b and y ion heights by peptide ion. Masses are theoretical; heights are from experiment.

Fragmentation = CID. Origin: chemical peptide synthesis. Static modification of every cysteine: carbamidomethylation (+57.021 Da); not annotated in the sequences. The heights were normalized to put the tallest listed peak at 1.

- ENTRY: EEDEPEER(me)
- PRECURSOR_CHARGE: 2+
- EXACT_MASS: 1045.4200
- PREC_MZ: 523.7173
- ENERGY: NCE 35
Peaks
189.135|0.02 y1
259.092|0.01 b2
272.640|0.02 y4++
318.177|0.04 y2
337.161|0.01 y5++
394.675|0.02 y6++
447.220|0.03 y3
503.162|0.07 b4
544.273|1.00 y4
673.315|0.02 y5
788.342|0.05 y6
END

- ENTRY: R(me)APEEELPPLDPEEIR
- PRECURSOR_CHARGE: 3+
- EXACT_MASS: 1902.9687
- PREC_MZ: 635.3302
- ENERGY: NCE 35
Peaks
363.674|0.01 b6++
420.217|0.06 b7++
468.743|0.05 b8++
533.282|1.00 y9++
573.811|0.03 b10++
589.824|0.02 y10++
643.341|0.02 y5
726.342|0.09 b6
758.368|0.02 y6
839.426|0.45 b7
865.436|0.01 b15++
968.505|0.06 y8
1065.557|0.10 y9
END

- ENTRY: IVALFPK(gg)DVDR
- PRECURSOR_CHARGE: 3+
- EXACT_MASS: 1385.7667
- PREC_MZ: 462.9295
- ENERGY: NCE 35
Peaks
175.119|0.01 y1
213.160|0.16 b2
284.197|0.03 b3
290.146|0.01 y2
373.693|0.01 y5++
389.214|0.02 y3
397.281|0.06 b4
422.220|0.42 y6++
442.274|0.02 b7++
495.754|0.22 y7++
499.787|0.01 b8++
504.241|0.04 y4
544.349|0.04 b5
552.296|0.09 y8++
587.814|1.00 y9++
637.349|0.14 y10++
843.432|0.05 y6
END

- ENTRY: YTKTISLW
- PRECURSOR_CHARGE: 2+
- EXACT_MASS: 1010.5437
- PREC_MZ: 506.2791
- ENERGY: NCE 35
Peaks
205.097|0.53 y1
265.118|0.12 b2
304.176|0.02 b5++
318.181|0.15 y2
347.692|0.05 b6++
374.224|0.02 y6++
393.213|0.05 b3
404.234|0.08 b7++
405.213|0.09 y3
424.747|0.01 y7++
494.261|0.04 b4
518.297|0.01 y4
607.345|0.13 b5
619.345|0.04 y5
694.377|0.13 b6
747.440|0.33 y6
807.461|1.00 b7
848.488|0.03 y7
END

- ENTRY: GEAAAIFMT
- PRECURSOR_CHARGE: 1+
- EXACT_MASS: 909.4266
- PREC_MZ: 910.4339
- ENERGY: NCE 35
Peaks
400.183|0.06 b5
511.258|0.03 y4
513.267|0.35 b6
582.296|0.02 y5
653.333|0.02 y6
660.335|0.47 b7
724.370|0.03 y7
791.376|1.00 b8
END